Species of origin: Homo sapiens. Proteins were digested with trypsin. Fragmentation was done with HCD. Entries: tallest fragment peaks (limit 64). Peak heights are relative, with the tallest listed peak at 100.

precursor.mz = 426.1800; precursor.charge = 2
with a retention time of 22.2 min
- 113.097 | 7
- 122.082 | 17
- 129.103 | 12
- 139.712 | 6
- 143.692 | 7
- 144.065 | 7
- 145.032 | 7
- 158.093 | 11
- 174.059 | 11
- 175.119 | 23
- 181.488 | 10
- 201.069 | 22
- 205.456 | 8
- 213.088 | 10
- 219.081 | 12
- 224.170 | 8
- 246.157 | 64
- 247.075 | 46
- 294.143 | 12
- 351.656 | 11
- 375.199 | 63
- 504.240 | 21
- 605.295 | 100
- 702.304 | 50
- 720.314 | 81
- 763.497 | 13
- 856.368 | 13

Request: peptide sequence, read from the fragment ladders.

The precursor at m/z 426.1800, charge 2+, has a neutral mass of 850.345 Da.

Reading the y ions from the C-terminus, with water plus a proton (19.018) as the start:
y1 175.119: +156.101 = R
y2 246.157: +71.038 = A
y3 375.199: +129.042 = E
y4 504.240: +129.041 = E
y5 605.295: +101.055 = T
y6 720.314: +115.019 = D
The last y ion falls 131.04 short of MH+, which corresponds to M

The matched peptide reads MDTEEAR and has a calculated mass of 850.349 Da.

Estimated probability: 90%
Marked peaks:
mz,ion
158.093,y1-NH3
175.119,y1
219.081,a2
246.157,y2
247.075,b2
294.143,y5-H2O^2
351.656,y6-H2O^2
375.199,y3
504.240,y4
605.295,y5
702.304,y6-H2O
720.314,y6